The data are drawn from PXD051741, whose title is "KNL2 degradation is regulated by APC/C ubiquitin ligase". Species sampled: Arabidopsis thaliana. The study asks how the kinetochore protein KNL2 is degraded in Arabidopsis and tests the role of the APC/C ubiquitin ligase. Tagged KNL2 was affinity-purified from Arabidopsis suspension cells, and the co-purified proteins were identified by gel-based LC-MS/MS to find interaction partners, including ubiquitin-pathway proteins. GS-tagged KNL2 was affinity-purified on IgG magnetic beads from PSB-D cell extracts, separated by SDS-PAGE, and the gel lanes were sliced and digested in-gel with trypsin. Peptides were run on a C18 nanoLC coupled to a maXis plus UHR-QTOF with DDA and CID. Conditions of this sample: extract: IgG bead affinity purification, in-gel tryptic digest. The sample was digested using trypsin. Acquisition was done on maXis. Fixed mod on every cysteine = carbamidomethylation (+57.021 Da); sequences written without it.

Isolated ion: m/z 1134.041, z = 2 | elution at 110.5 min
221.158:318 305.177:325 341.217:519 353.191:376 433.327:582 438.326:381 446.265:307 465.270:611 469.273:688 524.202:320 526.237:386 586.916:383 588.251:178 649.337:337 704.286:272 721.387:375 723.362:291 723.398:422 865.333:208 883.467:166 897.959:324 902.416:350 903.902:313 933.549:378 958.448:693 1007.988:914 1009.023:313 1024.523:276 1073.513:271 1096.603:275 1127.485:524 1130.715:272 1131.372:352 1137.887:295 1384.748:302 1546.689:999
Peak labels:
465.27 y4
721.39 y6 +QQ
933.55 y8 +LV
1546.69 b14
Peptide call: QGEESSIEDLMDLVQQIVSF
Reliability: 0.60